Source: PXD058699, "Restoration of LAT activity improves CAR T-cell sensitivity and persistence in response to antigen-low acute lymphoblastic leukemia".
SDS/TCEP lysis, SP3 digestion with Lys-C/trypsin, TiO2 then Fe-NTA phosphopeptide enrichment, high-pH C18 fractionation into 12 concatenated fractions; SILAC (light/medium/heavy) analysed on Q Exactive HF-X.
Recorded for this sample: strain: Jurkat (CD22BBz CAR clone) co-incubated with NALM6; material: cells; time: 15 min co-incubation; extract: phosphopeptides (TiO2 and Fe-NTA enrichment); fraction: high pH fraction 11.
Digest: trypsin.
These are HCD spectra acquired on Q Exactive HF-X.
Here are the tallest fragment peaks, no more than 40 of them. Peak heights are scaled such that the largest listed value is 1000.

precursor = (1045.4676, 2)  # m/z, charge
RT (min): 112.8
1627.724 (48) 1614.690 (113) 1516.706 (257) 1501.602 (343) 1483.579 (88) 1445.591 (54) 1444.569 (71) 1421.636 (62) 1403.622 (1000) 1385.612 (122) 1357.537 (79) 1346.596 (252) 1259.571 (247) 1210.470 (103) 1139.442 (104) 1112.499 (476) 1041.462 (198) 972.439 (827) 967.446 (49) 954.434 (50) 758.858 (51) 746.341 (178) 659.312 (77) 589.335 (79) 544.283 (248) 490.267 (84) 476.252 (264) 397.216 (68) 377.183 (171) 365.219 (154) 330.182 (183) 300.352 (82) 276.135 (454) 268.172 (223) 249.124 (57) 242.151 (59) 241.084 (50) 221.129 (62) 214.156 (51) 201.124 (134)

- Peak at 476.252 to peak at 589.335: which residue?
  Difference 113.083, in line with leucine or isoleucine (L/I) (residue mass 113.084).

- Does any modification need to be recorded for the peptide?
  Yes, it has phosphorylation on S10 and a heavy SILAC label on R18.

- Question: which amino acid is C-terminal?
  R, that is, arginine.

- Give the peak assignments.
    268.172 y2
  397.216 y3
  544.283 y4
  659.312 y5
  746.341 y6
  972.439 y8
  1139.442 y9
  1210.470 y10
  1357.537 y11
  1444.569 y12
  1501.602 y13
  1614.690 y14
  201.124 b2
  476.252 b4
  589.335 b5
  954.434 y8-H2O
  1041.462 y9-H3PO4
  1112.499 y10-H3PO4
  1259.571 y11-H3PO4
  1346.596 y12-H3PO4
  1403.622 y13-H3PO4
  1483.579 y13-H2O
  1516.706 y14-H3PO4
  758.858 y14-H3PO4++
  330.182 b3-H2O
  214.156 internal QI-CO
  221.129 internal TF-CO
  242.151 internal QI
  249.124 internal TF
  276.135 internal FQ
  377.183 internal TFQ
  490.267 internal TFQI

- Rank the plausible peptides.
  VTFQIGSFAS(+79.97)PESDFESR(+6.02) [0.99]

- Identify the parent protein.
  Folliculin-interacting protein 2 (FNIP2, Q9P278), residues 717 to 734.